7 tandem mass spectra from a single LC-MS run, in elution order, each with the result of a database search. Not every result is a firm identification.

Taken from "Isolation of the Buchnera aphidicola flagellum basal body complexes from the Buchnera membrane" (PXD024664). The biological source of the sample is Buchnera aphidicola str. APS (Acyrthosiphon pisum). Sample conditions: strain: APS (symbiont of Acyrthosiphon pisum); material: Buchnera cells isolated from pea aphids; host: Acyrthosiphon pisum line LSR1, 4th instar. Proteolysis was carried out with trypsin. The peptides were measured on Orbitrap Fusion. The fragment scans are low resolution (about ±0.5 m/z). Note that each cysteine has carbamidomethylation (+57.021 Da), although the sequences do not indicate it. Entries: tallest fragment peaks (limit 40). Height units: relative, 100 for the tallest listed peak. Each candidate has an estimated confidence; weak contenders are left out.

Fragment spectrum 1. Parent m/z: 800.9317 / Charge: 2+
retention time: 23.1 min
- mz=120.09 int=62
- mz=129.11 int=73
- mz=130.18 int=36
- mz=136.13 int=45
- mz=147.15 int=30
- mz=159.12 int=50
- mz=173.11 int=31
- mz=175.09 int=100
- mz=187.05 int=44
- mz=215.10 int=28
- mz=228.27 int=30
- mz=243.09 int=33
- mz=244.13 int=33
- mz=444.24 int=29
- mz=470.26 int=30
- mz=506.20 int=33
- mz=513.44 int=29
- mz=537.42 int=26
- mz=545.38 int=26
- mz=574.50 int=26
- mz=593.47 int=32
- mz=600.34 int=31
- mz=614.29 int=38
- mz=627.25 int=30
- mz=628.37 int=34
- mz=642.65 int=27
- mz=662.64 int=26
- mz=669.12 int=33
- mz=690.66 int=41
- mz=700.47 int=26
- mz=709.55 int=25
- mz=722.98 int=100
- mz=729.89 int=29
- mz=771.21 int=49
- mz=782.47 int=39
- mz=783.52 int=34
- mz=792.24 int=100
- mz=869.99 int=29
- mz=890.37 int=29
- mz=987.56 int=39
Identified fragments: y1 +R at 175.09; y3 +LR at 444.24; y5 +VA at 614.29; b5 at 628.37; b8 +PFD at 987.56; a2 at 228.27; precursor-H2O(2+) at 792.24; imm F at 120.09
Proposed peptide: VRENEPFDVALRR (confidence 0.70)
Precursor neutral mass: 1599.849 Da

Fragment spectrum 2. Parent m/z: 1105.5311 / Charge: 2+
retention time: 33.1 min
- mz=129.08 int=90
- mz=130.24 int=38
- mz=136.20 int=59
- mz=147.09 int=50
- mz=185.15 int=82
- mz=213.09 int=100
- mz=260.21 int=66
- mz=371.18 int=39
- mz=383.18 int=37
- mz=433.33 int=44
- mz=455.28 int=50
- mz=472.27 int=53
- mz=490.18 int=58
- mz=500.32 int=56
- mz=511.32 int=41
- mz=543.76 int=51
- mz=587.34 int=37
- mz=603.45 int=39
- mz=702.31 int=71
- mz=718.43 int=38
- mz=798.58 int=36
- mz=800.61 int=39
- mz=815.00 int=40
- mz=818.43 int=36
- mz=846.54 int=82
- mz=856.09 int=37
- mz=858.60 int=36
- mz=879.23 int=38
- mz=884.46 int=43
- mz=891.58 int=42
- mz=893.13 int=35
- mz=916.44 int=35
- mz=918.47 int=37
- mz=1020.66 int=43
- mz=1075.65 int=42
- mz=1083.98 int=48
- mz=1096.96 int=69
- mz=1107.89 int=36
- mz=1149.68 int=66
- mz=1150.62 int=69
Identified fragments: none
Proposed peptide: no reliable match
Precursor neutral mass: 2209.048 Da

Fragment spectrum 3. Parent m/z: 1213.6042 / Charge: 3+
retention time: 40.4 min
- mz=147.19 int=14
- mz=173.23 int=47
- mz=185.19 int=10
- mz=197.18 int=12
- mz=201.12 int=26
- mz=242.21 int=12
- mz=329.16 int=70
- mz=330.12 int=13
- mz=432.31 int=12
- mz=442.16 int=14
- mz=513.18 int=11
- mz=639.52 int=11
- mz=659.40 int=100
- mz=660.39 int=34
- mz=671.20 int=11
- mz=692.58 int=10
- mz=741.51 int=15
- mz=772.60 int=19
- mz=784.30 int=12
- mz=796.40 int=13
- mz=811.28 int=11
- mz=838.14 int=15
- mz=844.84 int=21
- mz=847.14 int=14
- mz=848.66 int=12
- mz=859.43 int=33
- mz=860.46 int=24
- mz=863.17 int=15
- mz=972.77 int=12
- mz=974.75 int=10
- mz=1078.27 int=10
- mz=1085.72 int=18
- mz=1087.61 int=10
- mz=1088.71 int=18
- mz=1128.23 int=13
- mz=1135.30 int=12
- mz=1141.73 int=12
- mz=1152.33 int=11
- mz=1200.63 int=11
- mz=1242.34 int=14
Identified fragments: y1 +K at 147.19; y6 at 659.40; y7 +L at 772.60; y8 +S at 859.43; y9 +I at 972.77; y10 +D at 1087.61; y11 +I at 1200.63; y19(2+) at 1078.27; b2 +TV at 201.12; b3 +Q at 329.16; b4 +L at 442.16; b15(2+) at 811.28; a2 at 173.23; y6 isotope at 660.39
Proposed peptide: TVQLNTSANNDVQVHM(ox)LSNIQDIDISLPSQEAK (confidence 0.90)
Modified residues: oxidation on M16; Calculated monoisotopic mass: 3637.7894 Da; Precursor error: +0.4 ppm; Matched intensity: 54%; Protein: Flagellar P-ring protein (flgI, P57426); Position in protein: 226-258; Precursor neutral mass: 3637.791 Da

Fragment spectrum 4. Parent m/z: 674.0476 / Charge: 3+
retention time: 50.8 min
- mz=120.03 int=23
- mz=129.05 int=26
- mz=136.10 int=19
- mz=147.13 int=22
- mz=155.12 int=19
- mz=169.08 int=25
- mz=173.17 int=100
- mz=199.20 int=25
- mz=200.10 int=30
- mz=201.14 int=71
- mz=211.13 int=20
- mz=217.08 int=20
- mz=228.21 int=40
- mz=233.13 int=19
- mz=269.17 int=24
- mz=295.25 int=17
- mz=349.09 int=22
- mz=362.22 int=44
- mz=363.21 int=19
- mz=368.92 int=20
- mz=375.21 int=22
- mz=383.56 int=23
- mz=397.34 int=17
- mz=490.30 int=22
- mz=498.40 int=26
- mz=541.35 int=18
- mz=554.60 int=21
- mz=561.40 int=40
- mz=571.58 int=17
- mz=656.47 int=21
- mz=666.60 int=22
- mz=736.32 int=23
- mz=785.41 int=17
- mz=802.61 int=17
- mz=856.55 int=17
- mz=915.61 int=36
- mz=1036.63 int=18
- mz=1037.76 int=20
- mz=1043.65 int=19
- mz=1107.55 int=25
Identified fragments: none
Proposed peptide: not identified
Precursor neutral mass: 2019.121 Da

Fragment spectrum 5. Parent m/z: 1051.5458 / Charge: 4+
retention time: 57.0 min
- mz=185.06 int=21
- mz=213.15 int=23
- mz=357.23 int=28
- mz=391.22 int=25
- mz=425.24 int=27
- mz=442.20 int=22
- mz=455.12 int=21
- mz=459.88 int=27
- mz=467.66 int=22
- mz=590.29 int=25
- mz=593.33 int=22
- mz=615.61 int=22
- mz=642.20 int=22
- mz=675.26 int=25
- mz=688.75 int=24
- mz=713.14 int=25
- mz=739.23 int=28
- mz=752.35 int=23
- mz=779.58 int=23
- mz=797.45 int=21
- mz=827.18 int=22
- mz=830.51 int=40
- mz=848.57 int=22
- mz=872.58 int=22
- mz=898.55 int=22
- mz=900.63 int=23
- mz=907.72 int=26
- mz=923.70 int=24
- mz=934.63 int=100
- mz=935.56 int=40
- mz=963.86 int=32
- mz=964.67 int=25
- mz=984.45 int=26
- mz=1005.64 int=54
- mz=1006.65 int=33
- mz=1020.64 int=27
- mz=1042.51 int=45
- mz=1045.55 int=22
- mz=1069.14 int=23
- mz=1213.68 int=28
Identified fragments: y8 at 934.63; y9 +A at 1005.64; b9 at 984.45; b11 +DN at 1213.68; b15(2+) at 797.45; b17(2+) +YG at 907.72; b18(2+) +L at 963.86; b19(2+) +I at 1020.64; y8 isotope at 935.56; y9 isotope at 1006.65
Proposed peptide: DLTSIQGIRDNPLIGYGLIVGLDGTGDQSTQAPFTNQSLK (confidence 0.60)
Precursor neutral mass: 4202.154 Da

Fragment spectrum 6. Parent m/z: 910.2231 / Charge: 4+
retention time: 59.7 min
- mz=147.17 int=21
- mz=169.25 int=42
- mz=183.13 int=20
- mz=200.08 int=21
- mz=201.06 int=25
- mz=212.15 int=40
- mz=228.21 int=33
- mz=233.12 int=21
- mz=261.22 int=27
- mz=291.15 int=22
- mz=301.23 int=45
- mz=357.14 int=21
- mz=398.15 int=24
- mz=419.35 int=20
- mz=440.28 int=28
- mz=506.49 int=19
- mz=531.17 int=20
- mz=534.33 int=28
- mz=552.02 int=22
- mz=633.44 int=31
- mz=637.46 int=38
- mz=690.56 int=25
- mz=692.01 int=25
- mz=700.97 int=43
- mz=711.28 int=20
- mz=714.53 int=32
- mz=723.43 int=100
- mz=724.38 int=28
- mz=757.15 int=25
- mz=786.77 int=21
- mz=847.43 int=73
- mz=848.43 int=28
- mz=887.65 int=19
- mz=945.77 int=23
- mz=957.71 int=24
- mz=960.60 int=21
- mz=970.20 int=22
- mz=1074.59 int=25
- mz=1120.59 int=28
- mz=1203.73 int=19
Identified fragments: y1 +K at 147.17; y3 +SG at 291.15; y4 +Q at 419.35; y5 +D at 534.33; y6 +V at 633.44; y8 +TI at 847.43; y9 +I at 960.60; y10 +N at 1074.59; y11 +E at 1203.73; y14(2+) +LPV at 757.15; b2 +NL at 228.21; b7-H2O at 723.43; a2 at 200.08; y8 isotope at 848.43
Proposed peptide: NLNTGQINAIM(ox)HLISSSISDLPVENITIVDQSGK (confidence 0.90)
Modified residues: oxidation on M11; Calculated monoisotopic mass: 3636.8669 Da; Precursor error: -1.0 ppm; Matched intensity: 40%; Protein: Flagellar M-ring protein (fliF, P57175); Position in protein: 188-221; Precursor neutral mass: 3636.863 Da

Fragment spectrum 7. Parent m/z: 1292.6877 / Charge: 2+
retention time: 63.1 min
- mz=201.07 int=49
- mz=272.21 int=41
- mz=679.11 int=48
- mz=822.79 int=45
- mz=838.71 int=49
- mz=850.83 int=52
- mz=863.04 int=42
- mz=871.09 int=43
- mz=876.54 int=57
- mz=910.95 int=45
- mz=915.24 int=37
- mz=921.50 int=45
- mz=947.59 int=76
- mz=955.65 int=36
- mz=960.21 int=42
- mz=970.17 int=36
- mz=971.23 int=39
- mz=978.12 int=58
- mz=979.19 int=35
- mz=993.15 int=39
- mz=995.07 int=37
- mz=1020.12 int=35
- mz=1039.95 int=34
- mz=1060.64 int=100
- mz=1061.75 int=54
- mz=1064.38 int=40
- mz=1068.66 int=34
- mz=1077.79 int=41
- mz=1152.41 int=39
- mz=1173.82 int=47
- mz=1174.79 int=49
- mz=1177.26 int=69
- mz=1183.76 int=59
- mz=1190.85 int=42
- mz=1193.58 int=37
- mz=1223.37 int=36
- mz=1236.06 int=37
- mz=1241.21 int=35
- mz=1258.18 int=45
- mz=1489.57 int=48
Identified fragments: y8 at 876.54; y9 +A at 947.59; y10 +L at 1060.64; y11 +I at 1173.82; y15(2+) at 822.79; b2 +AE at 201.07; b3 +A at 272.21; b11 at 1183.76; y10 isotope at 1061.75
Proposed peptide: AEAVLNQNTIEDIILASDAIMIAR (confidence 0.90)
Modified residues: none; Calculated monoisotopic mass: 2583.3578 Da; Precursor error: +1.2 ppm; Matched intensity: 29%; Protein: Pyruvate kinase (pykA, P57404); Position in protein: 227-250; Precursor neutral mass: 2583.361 Da